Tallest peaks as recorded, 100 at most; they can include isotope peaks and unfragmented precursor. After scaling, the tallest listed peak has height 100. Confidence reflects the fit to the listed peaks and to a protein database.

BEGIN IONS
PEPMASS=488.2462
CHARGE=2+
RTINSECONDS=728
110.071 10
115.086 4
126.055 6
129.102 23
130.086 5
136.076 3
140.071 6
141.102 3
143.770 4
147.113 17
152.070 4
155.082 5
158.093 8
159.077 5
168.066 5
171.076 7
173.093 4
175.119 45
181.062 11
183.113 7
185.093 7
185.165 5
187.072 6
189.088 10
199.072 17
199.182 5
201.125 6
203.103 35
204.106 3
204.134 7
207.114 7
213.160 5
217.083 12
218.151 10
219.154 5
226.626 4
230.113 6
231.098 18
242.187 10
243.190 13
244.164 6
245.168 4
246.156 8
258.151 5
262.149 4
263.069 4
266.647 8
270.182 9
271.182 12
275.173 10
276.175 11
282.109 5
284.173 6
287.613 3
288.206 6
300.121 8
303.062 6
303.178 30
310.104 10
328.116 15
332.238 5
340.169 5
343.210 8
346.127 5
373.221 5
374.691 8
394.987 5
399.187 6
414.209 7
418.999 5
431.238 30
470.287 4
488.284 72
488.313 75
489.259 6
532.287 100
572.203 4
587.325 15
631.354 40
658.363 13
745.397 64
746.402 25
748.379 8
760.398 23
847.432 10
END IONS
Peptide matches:
- TESAVNQAR - 0.98
Mods: none | Chemical formula: C38H66N14O16 | Mass error: -0.3 ppm | Matched intensity: 22% | Cleavages seen: 5 of 8 | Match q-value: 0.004 | Protein: Multiprotein bridging factor 1, isoform E (mbf1, M9PFR6) | Residues: 22-30 | Measured neutral mass: 974.478 Da
Annotation: y7 at 745.397 | y1 at 175.119 | a2 at 203.103 | y7 isotope at 746.402 | b2 at 231.098 | y5 at 587.325 | y6 at 658.363 | y2 at 246.156 | y1-NH3 at 158.093 | b3-H2O at 300.121 | a2 isotope at 204.106

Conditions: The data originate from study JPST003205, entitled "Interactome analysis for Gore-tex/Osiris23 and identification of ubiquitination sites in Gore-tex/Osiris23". Species sampled: Drosophila melanogaster. Sample conditions: strain: Schneider 2 (S2) cells; material: cultured cells; medium: Sf-900II serum-free medium. The protein sample was treated with trypsin for digestion.